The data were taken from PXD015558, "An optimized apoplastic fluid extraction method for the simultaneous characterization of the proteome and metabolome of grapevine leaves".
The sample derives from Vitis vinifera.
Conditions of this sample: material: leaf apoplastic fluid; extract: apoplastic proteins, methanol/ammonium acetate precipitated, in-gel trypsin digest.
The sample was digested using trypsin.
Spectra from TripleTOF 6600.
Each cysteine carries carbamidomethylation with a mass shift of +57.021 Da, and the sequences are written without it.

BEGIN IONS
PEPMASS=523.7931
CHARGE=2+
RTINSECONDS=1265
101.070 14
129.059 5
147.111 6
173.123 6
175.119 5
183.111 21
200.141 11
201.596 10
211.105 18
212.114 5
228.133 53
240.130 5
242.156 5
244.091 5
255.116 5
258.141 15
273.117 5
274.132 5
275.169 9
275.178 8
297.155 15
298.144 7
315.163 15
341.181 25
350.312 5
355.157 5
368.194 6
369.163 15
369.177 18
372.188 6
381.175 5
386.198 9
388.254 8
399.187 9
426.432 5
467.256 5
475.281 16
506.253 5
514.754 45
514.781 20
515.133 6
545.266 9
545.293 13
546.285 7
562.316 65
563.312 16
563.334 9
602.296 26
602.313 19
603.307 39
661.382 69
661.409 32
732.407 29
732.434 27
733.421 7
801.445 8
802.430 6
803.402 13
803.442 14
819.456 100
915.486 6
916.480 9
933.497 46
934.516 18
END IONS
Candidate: INSAVSSLQK
Confidence in the match: fairly confident
Theoretical neutral mass: 1045.5768 Da
Error: -4.9 ppm
Backbone bonds with an ion: 9 of 9
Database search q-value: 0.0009
Neutral mass: 1045.572 Da
Assigned peaks:
  101.070 imm Q
  147.111 y1
  200.141 a2
  211.105 b2-NH3
  228.133 b2
  258.141 y2-NH3
  273.117 int. NSA
  275.169 y2
  297.155 b3-H2O
  298.144 b3-NH3
  315.163 b3
  368.194 b4-H2O
  369.177 b4-NH3
  372.188 int. NSAV
  386.198 b4
  388.254 y3
  467.256 y9++
  475.281 y4
  514.781 precursor-H2O++
  545.293 y5-NH3
  562.316 y5
  563.312 y5 isotope
  661.382 y6
  732.434 y7
  801.445 y8-H2O
  802.430 y8-NH3
  819.456 y8
  915.486 y9-H2O
  916.480 y9-NH3
  933.497 y9
  934.516 y9 isotope